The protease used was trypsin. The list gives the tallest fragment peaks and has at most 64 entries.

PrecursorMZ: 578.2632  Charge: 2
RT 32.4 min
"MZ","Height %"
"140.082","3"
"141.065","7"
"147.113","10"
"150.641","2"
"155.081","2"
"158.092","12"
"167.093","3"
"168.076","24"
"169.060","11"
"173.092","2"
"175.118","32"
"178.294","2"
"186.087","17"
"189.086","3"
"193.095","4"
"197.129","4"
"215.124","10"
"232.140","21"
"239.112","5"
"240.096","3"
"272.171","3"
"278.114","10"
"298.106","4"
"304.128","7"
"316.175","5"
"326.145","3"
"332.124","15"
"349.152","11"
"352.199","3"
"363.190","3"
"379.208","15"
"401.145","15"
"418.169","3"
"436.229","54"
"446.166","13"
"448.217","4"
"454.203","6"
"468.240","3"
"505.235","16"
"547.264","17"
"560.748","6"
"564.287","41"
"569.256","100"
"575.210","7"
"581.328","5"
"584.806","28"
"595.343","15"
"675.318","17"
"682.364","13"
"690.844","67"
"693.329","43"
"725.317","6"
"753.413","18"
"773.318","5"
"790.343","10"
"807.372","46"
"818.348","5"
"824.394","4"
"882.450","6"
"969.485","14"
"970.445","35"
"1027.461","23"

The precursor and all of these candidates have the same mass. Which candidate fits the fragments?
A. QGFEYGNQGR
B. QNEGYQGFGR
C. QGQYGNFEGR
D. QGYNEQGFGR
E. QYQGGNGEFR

D, namely QGYNEQGFGR.

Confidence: very high
Peak identities: [(158.092, "a2+"), (168.076, "b2-H2O+"), (169.060, "b2-NH3+"), (175.118, "y1+"), (186.087, "b2+"), (232.140, "y2+"), (278.114, "internal-YN"), (332.124, "b3-NH3+"), (349.152, "b3+"), (379.208, "y3+"), (436.229, "y4+"), (446.166, "b4-NH3+"), (547.264, "y5-NH3+"), (564.287, "y5+"), (569.256, "p-H2O++"), (575.210, "b5-NH3+"), (675.318, "y6-H2O+"), (693.329, "y6+"), (790.343, "y7-NH3+"), (807.372, "y7+"), (1027.461, "y9+")]